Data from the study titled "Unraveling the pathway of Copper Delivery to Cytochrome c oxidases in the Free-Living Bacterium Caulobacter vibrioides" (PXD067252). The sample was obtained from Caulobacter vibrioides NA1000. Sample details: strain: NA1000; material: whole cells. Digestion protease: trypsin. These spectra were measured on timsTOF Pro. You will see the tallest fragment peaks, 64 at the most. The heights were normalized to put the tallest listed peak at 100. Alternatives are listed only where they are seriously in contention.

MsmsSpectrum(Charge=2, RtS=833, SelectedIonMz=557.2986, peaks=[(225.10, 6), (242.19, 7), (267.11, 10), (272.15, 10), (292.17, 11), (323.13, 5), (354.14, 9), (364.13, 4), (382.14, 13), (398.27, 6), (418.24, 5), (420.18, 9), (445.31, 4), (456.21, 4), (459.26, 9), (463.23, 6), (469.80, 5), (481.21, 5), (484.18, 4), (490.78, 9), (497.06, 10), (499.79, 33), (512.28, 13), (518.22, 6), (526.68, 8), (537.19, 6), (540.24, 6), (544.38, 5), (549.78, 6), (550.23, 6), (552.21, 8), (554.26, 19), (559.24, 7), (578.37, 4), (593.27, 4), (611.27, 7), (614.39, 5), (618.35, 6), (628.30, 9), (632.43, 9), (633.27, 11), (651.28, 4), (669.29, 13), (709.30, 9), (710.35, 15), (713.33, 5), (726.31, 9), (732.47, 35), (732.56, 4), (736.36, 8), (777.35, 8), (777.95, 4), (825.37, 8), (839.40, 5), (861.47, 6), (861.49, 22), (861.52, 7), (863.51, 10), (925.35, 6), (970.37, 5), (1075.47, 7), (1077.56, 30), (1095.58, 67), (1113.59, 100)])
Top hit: N[Deamidated]HETSVGLKK
Assignment confidence: 99%
Theoretical neutral mass: 1112.5826 Da
Precursor error: +0.1 ppm
Share of listed intensity explained: 40%
Stretches of unproven order: T4-S5
Annotated peaks: a2 225.10 | a3 354.14 | b3-H2O 364.13 | b3 382.14 | y4 445.31 | y9-H2O 2+ 490.78 | y9 2+ 499.79 | y5 544.38 | b5-H2O 552.21 | y6-NH3 614.39 | b6-H2O 651.28 | b6 669.29 | b7 726.31 | y7 732.47 | b8 839.40 | y8 861.49 | precursor 1113.59